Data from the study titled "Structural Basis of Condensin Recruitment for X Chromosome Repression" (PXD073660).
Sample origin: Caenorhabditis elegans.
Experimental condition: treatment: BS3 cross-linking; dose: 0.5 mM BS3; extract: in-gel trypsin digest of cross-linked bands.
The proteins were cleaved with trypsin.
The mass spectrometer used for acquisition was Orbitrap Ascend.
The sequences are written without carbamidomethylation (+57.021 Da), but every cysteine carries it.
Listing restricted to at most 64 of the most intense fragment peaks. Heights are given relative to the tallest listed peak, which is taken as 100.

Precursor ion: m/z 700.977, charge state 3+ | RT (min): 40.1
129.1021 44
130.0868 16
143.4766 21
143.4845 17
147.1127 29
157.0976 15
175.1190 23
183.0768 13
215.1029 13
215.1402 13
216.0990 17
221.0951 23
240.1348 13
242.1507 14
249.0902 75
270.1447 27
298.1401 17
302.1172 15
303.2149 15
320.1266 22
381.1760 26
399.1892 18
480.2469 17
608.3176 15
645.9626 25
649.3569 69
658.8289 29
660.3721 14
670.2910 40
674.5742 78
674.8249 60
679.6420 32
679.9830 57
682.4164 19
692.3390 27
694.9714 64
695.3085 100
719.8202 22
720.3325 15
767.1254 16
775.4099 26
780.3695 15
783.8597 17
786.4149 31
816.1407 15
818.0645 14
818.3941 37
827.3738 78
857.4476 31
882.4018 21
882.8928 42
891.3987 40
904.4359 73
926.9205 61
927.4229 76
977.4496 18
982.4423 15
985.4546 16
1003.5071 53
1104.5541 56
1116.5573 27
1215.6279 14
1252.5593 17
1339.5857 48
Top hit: M(+15.99)TAQSQVSWAHPEYIKR with an iron(III) ion in place of three protons (+52.911 Da); the site is not settled
Estimated confidence: high
Alternatives: nothing close
From protein: Zinc finger protein sdc-3 (sdc-3, P34706)
Protein positions: 1964-1980
Explained peaks:
129.1021 44 none
130.0868 16 none
143.4766 21 none
143.4845 17 none
147.1127 29 none
157.0976 15 none
175.1190 23 y1
183.0768 13 none
215.1029 13 none
215.1402 13 none
216.0990 17 none
221.0951 23 a2
240.1348 13 none
242.1507 14 none
249.0902 75 b2
270.1447 27 none
298.1401 17 none
302.1172 15 b3-H2O
303.2149 15 y2
320.1266 22 b3
381.1760 26 none
399.1892 18 none
480.2469 17 none
608.3176 15 none
645.9626 25 none
649.3569 69 none
658.8289 29 none
660.3721 14 none
670.2910 40 y10 2+
674.5742 78 none
674.8249 60 none
679.6420 32 precursor-CH4SO 3+
679.9830 57 none
682.4164 19 none
692.3390 27 none
694.9714 64 precursor-H2O 3+
695.3085 100 precursor-NH3 3+
719.8202 22 y11 2+
720.3325 15 none
767.1254 16 none
775.4099 26 none
780.3695 15 none
783.8597 17 y12 2+
786.4149 31 none
816.1407 15 none
818.0645 14 none
818.3941 37 none
827.3738 78 y13 2+
857.4476 31 none
882.4018 21 y14-H2O 2+
882.8928 42 y14-NH3 2+
891.3987 40 y14 2+
904.4359 73 none
926.9205 61 y15 2+
927.4229 76 y15 2+ iso1
977.4496 18 y16 2+
982.4423 15 none
985.4546 16 none
1003.5071 53 none
1104.5541 56 none
1116.5573 27 none
1215.6279 14 none
1252.5593 17 y9
1339.5857 48 y10